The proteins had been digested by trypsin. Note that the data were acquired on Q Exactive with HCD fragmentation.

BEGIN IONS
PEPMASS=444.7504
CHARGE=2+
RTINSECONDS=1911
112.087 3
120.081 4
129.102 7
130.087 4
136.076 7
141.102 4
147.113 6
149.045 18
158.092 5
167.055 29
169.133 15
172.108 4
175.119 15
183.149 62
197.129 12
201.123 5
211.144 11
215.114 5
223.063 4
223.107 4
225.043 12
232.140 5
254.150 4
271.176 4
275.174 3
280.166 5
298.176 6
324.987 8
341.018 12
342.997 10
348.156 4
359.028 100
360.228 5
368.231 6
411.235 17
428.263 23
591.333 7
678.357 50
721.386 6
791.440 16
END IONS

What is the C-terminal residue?
Arginine (R).

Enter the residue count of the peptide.
8 residues in total.

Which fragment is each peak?
112.087 immonium R-NH3, 136.076 immonium Y, 158.092 y1-NH3+, 169.133 internal PV-CO, 175.119 y1+, 183.149 a2+, 197.129 internal PV, 201.123 internal IS, 211.144 b2+, 215.114 y2-NH3+, 232.140 y2+, 254.150 internal PVG, 280.166 b3-H2O+, 298.176 b3+, 348.156 internal SYP, 411.235 y4-NH3+, 428.263 y4+, 678.357 y6+, 791.440 y7+

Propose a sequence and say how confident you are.
PISYPVGR 99%